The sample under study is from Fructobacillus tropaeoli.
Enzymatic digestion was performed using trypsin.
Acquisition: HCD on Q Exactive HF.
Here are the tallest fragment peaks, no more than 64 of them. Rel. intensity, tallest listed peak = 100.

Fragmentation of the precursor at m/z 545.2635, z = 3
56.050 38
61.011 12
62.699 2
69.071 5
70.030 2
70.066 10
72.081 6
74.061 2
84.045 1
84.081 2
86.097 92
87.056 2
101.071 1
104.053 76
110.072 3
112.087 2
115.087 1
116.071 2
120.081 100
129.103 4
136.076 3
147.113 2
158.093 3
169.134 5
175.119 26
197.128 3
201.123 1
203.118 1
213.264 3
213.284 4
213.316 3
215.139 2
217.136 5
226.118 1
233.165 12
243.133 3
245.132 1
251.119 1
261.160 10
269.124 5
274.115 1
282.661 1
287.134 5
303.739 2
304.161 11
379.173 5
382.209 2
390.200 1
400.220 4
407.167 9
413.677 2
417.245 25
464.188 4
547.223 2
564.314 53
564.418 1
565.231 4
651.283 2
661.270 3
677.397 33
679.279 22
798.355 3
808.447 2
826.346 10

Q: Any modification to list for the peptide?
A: Yes - cyclisation to pyroglutamate on the N-terminus.

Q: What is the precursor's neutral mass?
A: Evaluating 3 × (m/z − 1.00728) gives 1632.769 Da.

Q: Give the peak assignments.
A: 175.119 is y1 +R | 304.161 is y2 +E | 417.245 is y3 +L | 564.314 is y4 +F | 282.661 is y4^2 | 677.397 is y5 +I | 407.167 is b4 | 464.188 is b5 +G | 565.231 is b6 +T | 679.279 is b7 +N | 826.346 is b8 +F | 413.677 is b8^2 | 158.093 is y1-NH3 | 287.134 is y2-NH3 | 400.220 is y3-NH3 | 547.223 is b6-H2O | 274.115 is b6-H2O^2 | 661.270 is b7-H2O | 84.045 is a1 | 379.173 is a4 | 651.283 is a7 | 798.355 is a8 | 215.139 is int(LE-CO) | 217.136 is int(MI-CO) | 233.165 is int(IF-CO) | 243.133 is int(LE) | 245.132 is int(MI) | 261.160 is int(IF) | 390.200 is int(FLE) | 74.061 is imm. T | 86.097 is imm. L/I | 87.056 is imm. N | 101.071 is imm. Q | 104.053 is imm. M | 110.072 is imm. H | 112.087 is imm. R-NH3 | 120.081 is imm. F

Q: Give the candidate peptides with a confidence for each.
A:
1) [Gln->pyro-Glu]-QGTHGTNFMIFLER | 99%

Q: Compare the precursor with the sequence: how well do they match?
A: theoretical_mz=545.2646; error=-2.0 ppm.

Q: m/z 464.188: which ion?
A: Ion b5 is the peak at m/z 464.188: the first 5 residues (QGTHG), charge 1+.

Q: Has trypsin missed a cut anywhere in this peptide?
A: No.

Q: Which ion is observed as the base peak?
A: You are looking at imm. F at m/z 120.081, which corresponds to the immonium ion of phenylalanine.